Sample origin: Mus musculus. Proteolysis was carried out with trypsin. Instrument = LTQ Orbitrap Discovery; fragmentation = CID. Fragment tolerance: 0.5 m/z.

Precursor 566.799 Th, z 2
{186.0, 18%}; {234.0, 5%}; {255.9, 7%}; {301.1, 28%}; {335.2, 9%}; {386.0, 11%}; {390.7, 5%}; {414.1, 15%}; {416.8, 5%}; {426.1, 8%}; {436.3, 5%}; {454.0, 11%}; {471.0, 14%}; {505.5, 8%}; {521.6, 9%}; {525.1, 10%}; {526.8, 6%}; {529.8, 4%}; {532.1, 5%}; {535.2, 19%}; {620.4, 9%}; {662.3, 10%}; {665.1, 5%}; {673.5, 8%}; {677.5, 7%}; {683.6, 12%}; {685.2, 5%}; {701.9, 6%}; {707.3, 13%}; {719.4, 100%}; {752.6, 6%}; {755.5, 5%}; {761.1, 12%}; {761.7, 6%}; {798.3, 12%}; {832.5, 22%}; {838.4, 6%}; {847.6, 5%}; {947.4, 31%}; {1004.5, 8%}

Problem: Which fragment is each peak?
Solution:
ion	m/z
y7	719.4
y9	947.4
b3	301.1
y8	832.5
b2	186.0
b4	414.1
b5	471.0
b8	798.3
a4	386.0
y6	662.3
y3	335.2
y10	1004.5
b7	685.2
y8²⁺	416.8
y2	234.0

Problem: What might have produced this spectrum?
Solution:
#1 [+57.0215]-AGDLGVDLTSK | 0.90

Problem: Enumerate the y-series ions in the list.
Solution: y2, y3, y6, y7, y8, y9 and y10.

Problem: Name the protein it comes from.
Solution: Electron transfer flavoprotein subunit beta (Etfb, Q9DCW4), residues 211 to 221.

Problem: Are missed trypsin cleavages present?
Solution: None were missed.

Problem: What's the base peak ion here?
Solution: m/z 719.4 is assigned as y7, that is, the last 7 residues (GVDLTSK), charge 1+.